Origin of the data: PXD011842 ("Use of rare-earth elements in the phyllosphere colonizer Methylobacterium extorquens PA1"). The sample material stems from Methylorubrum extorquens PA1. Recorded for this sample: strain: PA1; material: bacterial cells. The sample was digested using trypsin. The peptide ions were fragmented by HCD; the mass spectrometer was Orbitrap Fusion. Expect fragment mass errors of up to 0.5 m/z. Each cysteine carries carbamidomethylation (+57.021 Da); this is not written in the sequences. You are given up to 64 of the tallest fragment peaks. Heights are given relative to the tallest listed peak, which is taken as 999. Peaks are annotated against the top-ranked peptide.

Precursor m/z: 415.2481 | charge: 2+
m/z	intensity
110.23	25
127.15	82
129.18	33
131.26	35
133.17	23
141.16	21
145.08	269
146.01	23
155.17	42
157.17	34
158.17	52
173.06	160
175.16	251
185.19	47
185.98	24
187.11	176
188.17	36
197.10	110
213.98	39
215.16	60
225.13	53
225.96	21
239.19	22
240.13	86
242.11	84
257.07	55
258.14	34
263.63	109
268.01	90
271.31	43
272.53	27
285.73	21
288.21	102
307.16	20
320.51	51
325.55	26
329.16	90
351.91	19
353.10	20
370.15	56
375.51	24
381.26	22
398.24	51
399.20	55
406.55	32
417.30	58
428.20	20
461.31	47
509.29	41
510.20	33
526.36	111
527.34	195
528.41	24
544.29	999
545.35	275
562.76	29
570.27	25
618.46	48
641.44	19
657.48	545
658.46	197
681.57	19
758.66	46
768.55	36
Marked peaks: 145.08 is a2; 155.17 is b2-H2O; 157.17 is y1-H2O; 158.17 is y1-NH3; 173.06 is b2; 175.16 is y1; 288.21 is y2; 329.16 is y5 2+; 398.24 is y3-H2O; 399.20 is y3-NH3; 527.34 is y4-NH3; 528.41 is y4-NH3 iso1; 544.29 is y4; 545.35 is y4 iso1; 657.48 is y5; 658.46 is y5 iso1
Candidates:
1) ATIQQIR (0.95)
Mods: none
Formula: C35H64N12O11
Calculated monoisotopic mass: 828.4818 Da
Precursor error: -0.1 ppm
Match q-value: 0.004